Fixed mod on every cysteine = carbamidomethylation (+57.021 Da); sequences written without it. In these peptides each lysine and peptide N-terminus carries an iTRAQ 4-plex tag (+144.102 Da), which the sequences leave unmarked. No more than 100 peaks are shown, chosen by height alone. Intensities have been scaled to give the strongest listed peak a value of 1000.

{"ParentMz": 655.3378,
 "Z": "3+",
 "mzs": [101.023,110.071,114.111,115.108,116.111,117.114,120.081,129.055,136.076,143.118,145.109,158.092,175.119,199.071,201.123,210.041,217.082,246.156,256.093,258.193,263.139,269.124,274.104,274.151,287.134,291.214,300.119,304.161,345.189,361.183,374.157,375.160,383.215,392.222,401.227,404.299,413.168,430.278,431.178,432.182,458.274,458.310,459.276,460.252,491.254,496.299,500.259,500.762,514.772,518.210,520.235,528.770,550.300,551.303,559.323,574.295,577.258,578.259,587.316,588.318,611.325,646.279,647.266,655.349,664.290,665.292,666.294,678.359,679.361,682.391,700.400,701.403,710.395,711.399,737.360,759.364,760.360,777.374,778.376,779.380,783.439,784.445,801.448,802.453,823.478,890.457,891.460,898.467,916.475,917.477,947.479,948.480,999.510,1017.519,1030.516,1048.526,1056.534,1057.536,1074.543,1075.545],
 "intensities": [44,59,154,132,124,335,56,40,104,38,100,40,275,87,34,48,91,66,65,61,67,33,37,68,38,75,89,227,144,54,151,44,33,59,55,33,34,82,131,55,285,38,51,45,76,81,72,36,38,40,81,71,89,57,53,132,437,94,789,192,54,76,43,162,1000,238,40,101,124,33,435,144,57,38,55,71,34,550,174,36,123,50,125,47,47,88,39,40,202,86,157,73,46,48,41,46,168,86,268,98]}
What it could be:
#1 EALELTDTGLLSGSEER (confidence 99%)
Mods: only the fixed ones; Elemental formula: C79[13C]3H138N21[15N]O33; Precursor error: +2.4 ppm; Share of listed intensity explained: 76%; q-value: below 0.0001; Measured neutral mass: 1962.992 Da; Order not fixed by the main ion series: S14-E15
Ions assigned:
114.111 → reporter ion
115.108 → reporter ion
116.111 → reporter ion
117.114 → reporter ion
145.109 → intact tag
158.092 → y1-NH3
175.119 → y1
199.071 → internal TD-H2O
201.123 → internal LS
217.082 → internal TD
246.156 → a1
256.093 → internal DTG-H2O
274.104 → internal DTG
274.151 → b1
287.134 → y2-NH3
304.161 → y2
345.189 → b2
430.278 → a3
458.274 → b3
459.276 → b3 13C
520.235 → y4
559.323 → a4
577.258 → y5
578.259 → y5 13C
587.316 → b4
588.318 → b4 13C
646.279 → y6-H2O
647.266 → y6-NH3
664.290 → y6
665.292 → y6 13C
666.294 → y6 13C2
682.391 → b5-H2O
700.400 → b5
701.403 → b5 13C
759.364 → y7-H2O
777.374 → y7
778.376 → y7 13C
779.380 → y7 13C2
783.439 → b6-H2O
784.445 → b6-H2O 13C
801.448 → b6
802.453 → b6 13C
890.457 → y8
891.460 → y8 13C
898.467 → b7-H2O
916.475 → b7
917.477 → b7 13C
947.479 → y9
948.480 → y9 13C
999.510 → b8-H2O
1017.519 → b8
1030.516 → y10-H2O
1048.526 → y10
1056.534 → b9-H2O
1057.536 → b9-H2O 13C
1074.543 → b9
1075.545 → b9 13C

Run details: Species of origin: Mus musculus. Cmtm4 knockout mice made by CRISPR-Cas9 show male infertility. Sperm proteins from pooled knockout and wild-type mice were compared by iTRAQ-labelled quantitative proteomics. Conditions of this sample: material: sperm; itraq mix: Cmtm4 knockout and wild type. Peptides were generated by digestion with trypsin. The instrument was Q Exactive.